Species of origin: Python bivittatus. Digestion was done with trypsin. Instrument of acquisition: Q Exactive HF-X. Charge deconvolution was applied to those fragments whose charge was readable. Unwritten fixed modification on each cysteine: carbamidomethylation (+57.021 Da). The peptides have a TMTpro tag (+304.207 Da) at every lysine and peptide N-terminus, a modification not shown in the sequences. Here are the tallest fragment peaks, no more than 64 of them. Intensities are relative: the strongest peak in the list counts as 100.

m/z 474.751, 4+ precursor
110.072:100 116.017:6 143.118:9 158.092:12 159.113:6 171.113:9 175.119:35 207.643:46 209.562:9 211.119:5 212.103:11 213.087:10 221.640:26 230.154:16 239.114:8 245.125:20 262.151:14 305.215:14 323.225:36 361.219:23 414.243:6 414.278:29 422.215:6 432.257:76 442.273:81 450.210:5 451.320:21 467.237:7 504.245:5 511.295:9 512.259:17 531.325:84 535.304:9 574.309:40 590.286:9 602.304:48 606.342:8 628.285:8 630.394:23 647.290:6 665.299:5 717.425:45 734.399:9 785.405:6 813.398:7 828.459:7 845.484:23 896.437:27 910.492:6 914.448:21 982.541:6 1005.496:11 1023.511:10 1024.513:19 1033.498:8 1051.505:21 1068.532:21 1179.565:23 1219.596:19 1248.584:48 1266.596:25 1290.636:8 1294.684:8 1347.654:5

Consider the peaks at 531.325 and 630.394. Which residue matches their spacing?
The separation is 99.069, consistent with valine (V) at residue mass 99.068.

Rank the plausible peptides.
HCPNTHQSVVAVSR
Confidence: 99%
Close rivals: nothing close

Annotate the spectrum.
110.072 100 immonium H
116.017 6 ?
143.118 9 internal VA-CO
158.092 12 y1-NH3
159.113 6 ?
171.113 9 internal VA
175.119 35 y1
207.643 46 ?
209.562 9 ?
211.119 5 internal TH-CO
212.103 11 internal PN
213.087 10 ?
221.640 26 b1++
230.154 16 ?
239.114 8 internal TH
245.125 20 y2-NH3
262.151 14 y2
305.215 14 whole tag
323.225 36 ?
361.219 23 y3
414.243 6 y4-H2O
414.278 29 a1
422.215 6 ?
432.257 76 y4
442.273 81 b1
450.210 5 internal PNTH
451.320 21 ?
467.237 7 ?
504.245 5 ?
511.295 9 ?
512.259 17 ?
531.325 84 y5
535.304 9 ?
574.309 40 a2
590.286 9 b7++
602.304 48 b2
606.342 8 ?
628.285 8 ?
630.394 23 y6
647.290 6 ?
665.299 5 internal PNTHQS
717.425 45 y7
734.399 9 ?
785.405 6 a4
813.398 7 b4
828.459 7 y8-NH3
845.484 23 y8
896.437 27 b5-H2O
910.492 6 ?
914.448 21 b5
982.541 6 y9
1005.496 11 ?
1023.511 10 a6
1024.513 19 ?
1033.498 8 b6-H2O
1051.505 21 b6
1068.532 21 ?
1179.565 23 b7
1219.596 19 ?
1248.584 48 b8-H2O
1266.596 25 b8
1290.636 8 ?
1294.684 8 y12
1347.654 5 b9-H2O

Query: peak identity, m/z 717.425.
m/z 717.425 is assigned as y7, that is, the last 7 residues (SVVAVSR), charge 1+.

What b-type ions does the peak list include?
b1, b2, b4, b5, b6, b7 and b8.